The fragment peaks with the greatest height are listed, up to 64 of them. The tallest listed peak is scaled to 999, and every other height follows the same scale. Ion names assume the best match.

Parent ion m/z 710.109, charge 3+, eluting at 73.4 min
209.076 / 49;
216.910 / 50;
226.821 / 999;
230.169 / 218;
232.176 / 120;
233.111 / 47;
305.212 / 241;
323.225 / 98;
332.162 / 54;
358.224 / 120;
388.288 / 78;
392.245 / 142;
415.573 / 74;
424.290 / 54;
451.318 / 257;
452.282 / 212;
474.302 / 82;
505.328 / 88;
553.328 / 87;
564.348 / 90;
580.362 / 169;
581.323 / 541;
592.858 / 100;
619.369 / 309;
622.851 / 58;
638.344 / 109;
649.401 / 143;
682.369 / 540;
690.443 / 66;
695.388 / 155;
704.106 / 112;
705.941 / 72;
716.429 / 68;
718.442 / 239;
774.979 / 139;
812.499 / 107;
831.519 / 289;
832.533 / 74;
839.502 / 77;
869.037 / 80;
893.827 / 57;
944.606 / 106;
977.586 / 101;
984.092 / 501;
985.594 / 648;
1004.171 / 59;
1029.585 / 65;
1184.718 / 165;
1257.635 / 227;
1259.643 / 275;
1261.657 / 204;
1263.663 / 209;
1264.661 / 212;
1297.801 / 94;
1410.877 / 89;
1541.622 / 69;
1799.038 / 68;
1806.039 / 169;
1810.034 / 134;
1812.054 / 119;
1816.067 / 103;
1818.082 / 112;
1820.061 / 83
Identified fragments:
305.212	whole tag
392.245	b1
451.318	y1
505.328	b2
564.348	y4^2
580.362	y2
592.858	y5^2
619.369	b3
649.401	y6^2
690.443	a4
695.388	y3
704.106	precursor-H2O^3
705.941	y7^2
718.442	b4
774.979	b9^2
812.499	y9^2
831.519	b5
839.502	b10^2
869.037	y10^2
944.606	b6
1184.718	y5
1297.801	y6
1410.877	y7
Candidate: [TMTpro]-SLNVLLGK[TMTpro]DEK[TMTpro]
ID confidence: high
Mods: a TMTpro tag on the N-terminus, a TMTpro tag on K8 and a TMTpro tag on K11
Theoretical neutral mass: 2127.3085 Da
Bonds covered: 10 of 10
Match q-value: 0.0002
Protein match: Probable O-linked GlcNAc transferase (Bd3840, Q6MGT2)
Position in protein: 194-204
Species: Bdellovibrio bacteriovorus
Precursor neutral mass: 2127.305 Da

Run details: The sample derives from Bdellovibrio bacteriovorus HD100. Experimental condition: strain: HD100 and K-12 MG1655; material: cell pellet; genotype: wild type; medium: Ca/HEPES buffer. The proteins had been digested by trypsin. MS instrument: Orbitrap Fusion Lumos.